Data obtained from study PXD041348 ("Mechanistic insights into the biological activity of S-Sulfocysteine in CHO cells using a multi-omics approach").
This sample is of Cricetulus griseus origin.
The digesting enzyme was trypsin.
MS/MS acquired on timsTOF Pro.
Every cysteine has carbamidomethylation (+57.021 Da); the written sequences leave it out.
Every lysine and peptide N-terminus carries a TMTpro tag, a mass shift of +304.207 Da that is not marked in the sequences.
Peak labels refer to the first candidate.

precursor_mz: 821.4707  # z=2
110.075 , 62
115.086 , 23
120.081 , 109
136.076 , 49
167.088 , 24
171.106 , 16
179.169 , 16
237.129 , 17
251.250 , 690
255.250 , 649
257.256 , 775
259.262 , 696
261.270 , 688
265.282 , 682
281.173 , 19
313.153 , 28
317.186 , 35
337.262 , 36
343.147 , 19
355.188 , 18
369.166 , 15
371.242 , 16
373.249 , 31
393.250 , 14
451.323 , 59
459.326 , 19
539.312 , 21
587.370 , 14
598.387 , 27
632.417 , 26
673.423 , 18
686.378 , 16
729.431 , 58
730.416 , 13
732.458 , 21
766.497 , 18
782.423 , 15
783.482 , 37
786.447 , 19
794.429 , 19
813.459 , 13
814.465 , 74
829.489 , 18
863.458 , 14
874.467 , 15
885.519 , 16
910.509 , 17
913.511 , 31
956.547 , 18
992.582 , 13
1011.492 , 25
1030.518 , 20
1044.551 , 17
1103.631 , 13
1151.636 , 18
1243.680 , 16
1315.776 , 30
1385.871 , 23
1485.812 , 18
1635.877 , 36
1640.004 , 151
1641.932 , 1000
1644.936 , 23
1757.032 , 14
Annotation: {"451.323": "y1", "598.387": "y2", "729.431": "y3", "956.547": "y5", "1103.631": "y6", "539.312": "b2", "686.378": "b3", "913.511": "b5", "1044.551": "b6", "885.519": "a5", "1641.932": "precursor", "120.081": "Imm-F"}
Rank 1: SFFQVMFK [0.90]
Mods: only the fixed ones | Chemical formula: C67[13C]14H122N12[15N]4O17S | Calculated mass: 1640.9246 Da | Mass error: +1.4 ppm | Matched intensity: 20% | Bonds covered: 5 of 7 | Measured neutral mass: 1640.927 Da